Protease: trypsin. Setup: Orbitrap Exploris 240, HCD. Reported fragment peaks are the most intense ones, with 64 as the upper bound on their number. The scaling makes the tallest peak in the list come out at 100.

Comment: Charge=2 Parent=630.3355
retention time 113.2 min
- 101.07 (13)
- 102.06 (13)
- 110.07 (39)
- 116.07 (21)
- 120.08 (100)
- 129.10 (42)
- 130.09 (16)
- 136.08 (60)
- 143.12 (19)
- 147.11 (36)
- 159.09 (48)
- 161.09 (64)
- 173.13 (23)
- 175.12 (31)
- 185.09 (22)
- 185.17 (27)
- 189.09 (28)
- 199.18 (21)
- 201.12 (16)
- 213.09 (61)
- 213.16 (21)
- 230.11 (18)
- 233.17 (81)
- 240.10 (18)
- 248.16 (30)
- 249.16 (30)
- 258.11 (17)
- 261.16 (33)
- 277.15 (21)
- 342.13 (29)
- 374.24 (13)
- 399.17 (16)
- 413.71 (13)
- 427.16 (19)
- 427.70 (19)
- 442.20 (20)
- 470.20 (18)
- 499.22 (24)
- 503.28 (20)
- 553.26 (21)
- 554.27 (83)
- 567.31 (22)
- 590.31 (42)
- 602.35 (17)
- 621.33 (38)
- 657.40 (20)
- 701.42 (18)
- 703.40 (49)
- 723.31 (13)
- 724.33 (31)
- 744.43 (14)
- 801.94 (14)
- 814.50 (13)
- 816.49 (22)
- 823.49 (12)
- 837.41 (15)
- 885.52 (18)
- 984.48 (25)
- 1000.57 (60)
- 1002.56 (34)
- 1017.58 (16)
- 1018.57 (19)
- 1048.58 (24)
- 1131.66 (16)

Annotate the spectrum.
101.07	a1
102.06	imm(E)
129.10	y1-H2O
130.09	y1-NH3
147.11	y1
159.09	imm(W)
230.11	a2
240.10	b2-H2O
258.11	b2
261.16	y3
374.24	y4
427.16	b3-NH3
503.28	y5
590.31	y6
621.33	p-H2O²⁺
703.40	y7
816.49	y8
1002.56	y9

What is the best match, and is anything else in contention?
{"QEWLLSELGGK": 0.99}

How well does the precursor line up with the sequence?
+0.6 ppm, based on a calculated m/z of 630.3352.